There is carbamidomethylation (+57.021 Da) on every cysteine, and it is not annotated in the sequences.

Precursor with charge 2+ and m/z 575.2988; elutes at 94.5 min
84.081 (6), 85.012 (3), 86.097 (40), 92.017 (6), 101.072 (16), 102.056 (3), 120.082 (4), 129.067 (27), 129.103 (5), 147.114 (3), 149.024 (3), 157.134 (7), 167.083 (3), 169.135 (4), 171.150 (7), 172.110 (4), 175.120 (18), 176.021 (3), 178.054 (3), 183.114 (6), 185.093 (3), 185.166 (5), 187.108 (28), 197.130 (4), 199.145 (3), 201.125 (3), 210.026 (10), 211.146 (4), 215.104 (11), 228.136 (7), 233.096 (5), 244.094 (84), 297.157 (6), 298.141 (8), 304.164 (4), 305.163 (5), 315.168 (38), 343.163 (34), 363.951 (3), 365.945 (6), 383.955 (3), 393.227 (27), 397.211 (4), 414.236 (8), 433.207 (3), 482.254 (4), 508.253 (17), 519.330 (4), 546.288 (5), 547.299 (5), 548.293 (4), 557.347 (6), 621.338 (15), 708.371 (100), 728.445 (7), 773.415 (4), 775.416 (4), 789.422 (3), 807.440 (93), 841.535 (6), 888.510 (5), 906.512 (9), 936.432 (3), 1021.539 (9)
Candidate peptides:
1. GADVVSLDAFR - almost certain
PTMs: none; Theoretical neutral mass: 1148.5826 Da; Intensity explained: 75%; Cleavages seen: 8 of 10; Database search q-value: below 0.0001; Residues the ladder does not order: G1-A2, A9-F10
Fragment annotation: {"175.12": "y1", "393.23": "y3", "508.25": "y4", "621.34": "y5", "708.37": "y6", "807.44": "y7", "906.51": "y8", "1021.54": "y9", "129.07": "b2", "244.09": "b3", "343.16": "b4", "305.16": "y2-NH3", "101.07": "a2", "315.17": "a4", "171.15": "int. VV-CO", "183.11": "int. SL-H2O", "187.11": "int. VS", "199.15": "int. VV", "201.13": "int. SL", "215.10": "int. DV", "86.10": "Imm-L/I", "120.08": "Imm-F"}

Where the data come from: Proteins were subjected to digestion with trypsin. Acquisition instrument: Q Exactive.